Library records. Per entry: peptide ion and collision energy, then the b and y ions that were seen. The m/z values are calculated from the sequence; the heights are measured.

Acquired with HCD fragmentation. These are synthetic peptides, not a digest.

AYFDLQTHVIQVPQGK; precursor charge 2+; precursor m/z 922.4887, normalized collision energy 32
147.113 Th, 4 <y1>
204.134 Th, 18 <y2>
235.108 Th, 14 <b2>
332.193 Th, 6 <y3>
382.176 Th, 2 <b3>
429.246 Th, 100 <y4>
497.203 Th, 10 <b4>
503.296 Th, 1 <y9(2+)>
528.314 Th, 12 <y5>
610.287 Th, 4 <b5>
656.373 Th, 6 <y6>
674.391 Th, 4 <y12(2+)>
731.904 Th, 2 <y13(2+)>
738.346 Th, 3 <b6>
769.457 Th, 9 <y7>
805.438 Th, 4 <y14(2+)>
839.393 Th, 3 <b7>
868.525 Th, 5 <y8>
976.452 Th, 11 <b8>
1005.584 Th, 7 <y9>
1075.521 Th, 16 <b9>
1106.632 Th, 8 <y10>
1188.605 Th, 11 <b10>
1234.690 Th, 3 <y11>
1316.663 Th, 16 <b11>
1415.732 Th, 19 <b12>
1462.801 Th, 2 <y13>

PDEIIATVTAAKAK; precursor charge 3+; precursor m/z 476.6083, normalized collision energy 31
147.113 Th, 15 <y1>
213.087 Th, 10 <b2>
218.150 Th, 8 <y2>
244.663 Th, 4 <y5(2+)>
295.187 Th, 18 <y6(2+)>
342.130 Th, 31 <b3>
344.721 Th, 5 <y7(2+)>
346.245 Th, 8 <y3>
395.245 Th, 5 <y8(2+)>
417.282 Th, 26 <y4>
430.764 Th, 3 <y9(2+)>
455.214 Th, 47 <b4>
487.306 Th, 3 <y10(2+)>
488.319 Th, 43 <y5>
543.848 Th, 2 <y11(2+)>
568.298 Th, 26 <b5>
589.367 Th, 100 <y6>
608.369 Th, 1 <y12(2+)>
639.335 Th, 21 <b6>
641.356 Th, 2 <b13(2+)>
665.882 Th, 3 <y13(2+)>
688.435 Th, 19 <y7>
740.383 Th, 10 <b7>
789.483 Th, 10 <y8>
860.520 Th, 7 <y9>
973.604 Th, 2 <y10>

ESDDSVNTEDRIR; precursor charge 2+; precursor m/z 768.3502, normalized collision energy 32
175.119 Th, 17 <y1>
217.082 Th, 2 <b2>
288.203 Th, 6 <y2>
444.304 Th, 28 <y3>
447.136 Th, 2 <b4>
452.236 Th, 4 <y7(2+)>
501.770 Th, 3 <y8(2+)>
534.168 Th, 3 <b5>
545.286 Th, 100 <y9(2+)>
559.331 Th, 7 <y4>
602.799 Th, 56 <y10(2+)>
633.236 Th, 2 <b6>
660.313 Th, 8 <y11(2+)>
688.374 Th, 1 <y5>
703.829 Th, 24 <y12(2+)>
789.421 Th, 2 <y6>
903.464 Th, 4 <y7>
1092.396 Th, 2 <b10>
1248.497 Th, 3 <b11>
1361.582 Th, 4 <b12>

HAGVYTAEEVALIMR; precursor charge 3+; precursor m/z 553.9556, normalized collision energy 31
175.119 Th, 11 <y1>
209.103 Th, 6 <b2>
266.125 Th, 2 <b3>
266.667 Th, 1 <y4(2+)>
306.159 Th, 25 <y2>
315.156 Th, 3 <b6(2+)>
350.674 Th, 3 <b7(2+)>
365.193 Th, 13 <b4>
415.196 Th, 7 <b8(2+)>
419.243 Th, 34 <y3>
479.717 Th, 7 <b9(2+)>
528.257 Th, 16 <b5>
529.251 Th, 8 <b10(2+)>
532.328 Th, 50 <y4>
564.770 Th, 2 <b11(2+)>
603.365 Th, 100 <y5>
629.304 Th, 20 <b6>
700.341 Th, 29 <b7>
702.433 Th, 41 <y6>
829.384 Th, 29 <b8>
831.476 Th, 29 <y7>
958.427 Th, 49 <b9>
960.518 Th, 14 <y8>
1031.555 Th, 3 <y9>
1057.495 Th, 4 <b10>
1128.532 Th, 6 <b11>
1241.616 Th, 1 <b12>

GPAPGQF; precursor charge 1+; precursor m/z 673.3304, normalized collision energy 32
155.081 Th, 10 <b2>
226.119 Th, 5 <b3>
294.145 Th, 12 <y2>
351.166 Th, 8 <y3>
380.193 Th, 4 <b5>
448.219 Th, 100 <y4>
519.256 Th, 6 <y5>

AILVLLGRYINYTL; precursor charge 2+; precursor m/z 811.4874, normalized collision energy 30
132.102 Th, 19 <y1>
185.128 Th, 64 <b2>
233.150 Th, 42 <y2>
298.213 Th, 100 <b3>
397.281 Th, 53 <b4>
418.789 Th, 5 <b8(2+)>
510.365 Th, 24 <b5>
613.351 Th, 9 <y10(2+)>
662.885 Th, 8 <y11(2+)>
695.416 Th, 6 <b12(2+)>
836.572 Th, 20 <b8>
942.504 Th, 9 <y7>
999.526 Th, 55 <y8>
1225.694 Th, 51 <y10>
1226.762 Th, 58 <b11>
1324.762 Th, 21 <y11>
1389.825 Th, 15 <b12>
1437.846 Th, 9 <y12>